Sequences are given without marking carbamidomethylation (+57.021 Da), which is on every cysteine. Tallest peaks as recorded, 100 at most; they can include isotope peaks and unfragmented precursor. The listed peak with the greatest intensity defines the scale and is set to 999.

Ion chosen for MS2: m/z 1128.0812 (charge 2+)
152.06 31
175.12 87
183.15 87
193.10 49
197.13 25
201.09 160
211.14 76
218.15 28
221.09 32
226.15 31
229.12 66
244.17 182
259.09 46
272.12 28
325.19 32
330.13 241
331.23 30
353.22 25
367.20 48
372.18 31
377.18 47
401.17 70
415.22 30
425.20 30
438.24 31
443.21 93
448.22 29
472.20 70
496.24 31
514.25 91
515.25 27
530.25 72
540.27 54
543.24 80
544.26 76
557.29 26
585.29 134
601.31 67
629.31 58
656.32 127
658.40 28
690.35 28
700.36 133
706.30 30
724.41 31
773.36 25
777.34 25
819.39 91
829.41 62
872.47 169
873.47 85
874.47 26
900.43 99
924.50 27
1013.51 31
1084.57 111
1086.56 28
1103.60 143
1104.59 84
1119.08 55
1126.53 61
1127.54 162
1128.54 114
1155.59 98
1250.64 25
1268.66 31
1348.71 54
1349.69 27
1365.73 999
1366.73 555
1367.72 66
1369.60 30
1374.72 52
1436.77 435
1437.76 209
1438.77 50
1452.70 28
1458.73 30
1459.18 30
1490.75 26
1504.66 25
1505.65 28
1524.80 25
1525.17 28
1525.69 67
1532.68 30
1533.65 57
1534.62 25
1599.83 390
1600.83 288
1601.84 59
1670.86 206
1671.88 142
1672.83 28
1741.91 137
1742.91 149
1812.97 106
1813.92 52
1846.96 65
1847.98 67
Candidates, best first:
#1 AEEIAAAYAPLAALAEGVHMTR (0.99)
Chemical formula: C99H159N27O31S
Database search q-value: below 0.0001
From protein: Probable cytosol aminopeptidase (pepA, Q5LQN5)
Organism: Ruegeria pomeroyi
Order not shown by the fragments: A1-E2, G17-V18, H19-T21
Labelled peaks:
y1	175.12
y4	544.26
y6	700.36
y7	829.41
y8	900.43
y9	1013.51
y10	1084.57
y11	1155.59
y12	1268.66
y13	1365.73
y14	1436.77
y15	1599.83
y16	1670.86
y17	1741.91
y18	1812.97
b2	201.09
b3	330.13
b4	443.21
b5	514.25
b6	585.29
b7	656.32
b8	819.39
y13-NH3	1348.71
b4-H2O	425.20
b5-H2O	496.24
a4	415.22
a6	557.29
parent-H2O 2+	1119.08
internal-PL-CO	183.15
internal-PL	211.14
internal-EE	259.09
internal-APLA	353.22
internal-EEI	372.18
internal-AAAY	377.18
y13 isotope	1366.73
y14 isotope	1437.76
y14 2nd isotope	1438.77
y15 isotope	1600.83
y15 2nd isotope	1601.84
y17 isotope	1742.91

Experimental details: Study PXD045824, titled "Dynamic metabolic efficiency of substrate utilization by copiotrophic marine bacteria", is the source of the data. Species in the dataset: Alteromonas macleodii and Ruegeria pomeroyi DSS-3. The sample: strain: DSS-3; material: cells; medium: glucose + acetate. Enzymatic digestion was performed using trypsin. The measurements were made on Orbitrap Fusion.